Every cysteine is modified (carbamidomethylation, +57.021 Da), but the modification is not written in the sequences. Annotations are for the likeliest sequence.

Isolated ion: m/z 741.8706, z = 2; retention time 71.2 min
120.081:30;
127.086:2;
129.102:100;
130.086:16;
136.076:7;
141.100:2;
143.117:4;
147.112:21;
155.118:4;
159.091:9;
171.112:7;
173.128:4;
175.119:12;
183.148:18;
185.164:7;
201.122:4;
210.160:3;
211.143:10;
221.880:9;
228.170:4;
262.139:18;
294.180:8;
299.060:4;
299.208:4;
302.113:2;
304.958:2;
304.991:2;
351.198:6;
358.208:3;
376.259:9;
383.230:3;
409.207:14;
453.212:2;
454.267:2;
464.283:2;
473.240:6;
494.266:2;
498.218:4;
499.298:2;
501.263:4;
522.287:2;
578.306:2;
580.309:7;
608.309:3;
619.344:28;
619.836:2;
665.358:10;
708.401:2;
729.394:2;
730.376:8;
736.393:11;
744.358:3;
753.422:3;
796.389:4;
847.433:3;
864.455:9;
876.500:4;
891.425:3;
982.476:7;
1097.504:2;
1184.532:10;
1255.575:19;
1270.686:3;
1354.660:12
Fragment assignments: 147.112 y1 +K, 294.180 y2 +F, 351.198 y3 +G, 464.283 y4 +L, 665.358 y6 +SN, 796.389 y7 +M, 982.476 y8 +W, 1097.504 y9 +D, 1184.532 y10 +S, 1255.575 y11 +A, 1354.660 y12 +V, 228.170 b2 +KV, 299.208 b3 +A, 501.263 b5 +SD, 453.212 b8^2 +WMS, 129.102 y1-H2O, 130.086 y1-NH3, 210.160 b2-H2O, 211.143 b2-NH3, 120.081 immonium F, 159.091 immonium W
Call: KVASDWMSNLGFK
Certainty: secure, 99%
Formula: C67H103N17O19S
Precursor mass error: -4.7 ppm
Backbone bonds with an ion: 12 of 12
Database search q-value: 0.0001
From protein: Formin-like protein 1 (Fmnl1, Q9JL26)
Protein positions: 99-111
Organism: Mus musculus
Precursor neutral mass: 1481.727 Da

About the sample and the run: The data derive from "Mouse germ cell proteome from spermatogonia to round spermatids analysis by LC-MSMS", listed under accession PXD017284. The biological source of the sample is Mus musculus. Conditions of this sample: material: male germ cells; fraction: fraction 5. Proteolytic enzyme: trypsin. The mass spectrometer used was Q Exactive HF, with HCD as the fragmentation method.